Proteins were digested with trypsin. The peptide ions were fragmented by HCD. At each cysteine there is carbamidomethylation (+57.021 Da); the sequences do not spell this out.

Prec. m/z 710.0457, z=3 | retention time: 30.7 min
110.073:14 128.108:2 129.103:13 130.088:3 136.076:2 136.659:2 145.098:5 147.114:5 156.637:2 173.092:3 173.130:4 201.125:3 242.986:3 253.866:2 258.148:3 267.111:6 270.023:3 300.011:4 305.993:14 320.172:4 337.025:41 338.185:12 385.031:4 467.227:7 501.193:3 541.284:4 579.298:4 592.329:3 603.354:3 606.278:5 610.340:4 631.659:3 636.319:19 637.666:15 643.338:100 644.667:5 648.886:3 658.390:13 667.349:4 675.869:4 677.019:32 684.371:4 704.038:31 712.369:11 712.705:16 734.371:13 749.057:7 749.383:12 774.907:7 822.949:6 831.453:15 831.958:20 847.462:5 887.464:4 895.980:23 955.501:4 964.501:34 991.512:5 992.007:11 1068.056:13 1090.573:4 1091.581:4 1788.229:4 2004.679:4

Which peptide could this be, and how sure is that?
VTHELQAMKDKIKENSEK 0.99

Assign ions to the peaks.
110.073 imm H | 129.103 y1-H2O | 130.088 y1-NH3 | 147.114 y1 | 173.092 y3-H2O++ | 173.130 a2 | 201.125 b2 | 258.148 y2-H2O | 320.172 b3-H2O | 338.185 b3 | 467.227 b4 | 606.278 y5 | 643.338 y16+++ | 677.019 y17+++ | 704.038 prec-H2O+++ | 734.371 y6 | 774.907 y13++ | 822.949 y14-NH3++ | 831.453 y14++ | 831.958 y14++ M+1 | 847.462 y7 | 887.464 y15-NH3++ | 895.980 y15++ | 955.501 y16-H2O++ | 964.501 y16++ | 991.512 b17++ | 992.007 b17++ M+1 | 1090.573 y9 | 1091.581 y9 M+1